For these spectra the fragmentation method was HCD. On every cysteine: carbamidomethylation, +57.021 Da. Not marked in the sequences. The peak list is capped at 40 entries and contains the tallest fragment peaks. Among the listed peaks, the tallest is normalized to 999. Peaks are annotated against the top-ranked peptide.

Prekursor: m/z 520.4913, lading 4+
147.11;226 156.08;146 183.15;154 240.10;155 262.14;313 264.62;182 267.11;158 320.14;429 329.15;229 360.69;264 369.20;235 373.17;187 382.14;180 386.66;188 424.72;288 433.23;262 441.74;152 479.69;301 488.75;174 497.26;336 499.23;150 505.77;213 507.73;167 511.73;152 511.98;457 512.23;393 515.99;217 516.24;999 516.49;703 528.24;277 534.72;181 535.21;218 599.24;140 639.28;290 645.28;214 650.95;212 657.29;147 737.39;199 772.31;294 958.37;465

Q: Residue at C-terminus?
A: Lysine, K.

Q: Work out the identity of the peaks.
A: 147.11 -> y1, 262.14 -> y2, 528.24 -> y4, 264.62 -> y4²⁺, 657.29 -> y5, 329.15 -> y5²⁺, 772.31 -> y6, 386.66 -> y6²⁺, 958.37 -> y8, 479.69 -> y8²⁺, 650.95 -> y16³⁺, 737.39 -> b6, 369.20 -> b6²⁺, 433.23 -> b7²⁺, 497.26 -> b8²⁺, 373.17 -> y3-H2O, 639.28 -> y5-H2O, 320.14 -> y5-H2O²⁺, 534.72 -> y9-H2O²⁺, 535.21 -> y9-NH3²⁺, 599.24 -> y10-NH3²⁺, 360.69 -> b6-NH3²⁺, 424.72 -> b7-NH3²⁺, 488.75 -> b8-NH3²⁺, 515.99 -> prec-H2O⁴⁺, 516.24 -> prec-NH3⁴⁺, 267.11 -> internal HE, 382.14 -> internal HED, 516.49 -> prec-NH3⁴⁺+i

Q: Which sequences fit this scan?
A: KVKHEDQQQGEDEHQ[+0.9840]DK
Confidence in the match: high, 99%
Other possibilities: none

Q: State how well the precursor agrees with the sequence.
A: Calculated m/z 520.4898 implies an error of +2.9 ppm.

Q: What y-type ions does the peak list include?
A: y1, y2, y4, y5, y6, y8 and y16.

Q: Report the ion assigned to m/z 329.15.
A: That peak, m/z 329.15, is y5²⁺: the last 5 residues (EHQDK), charge 2+.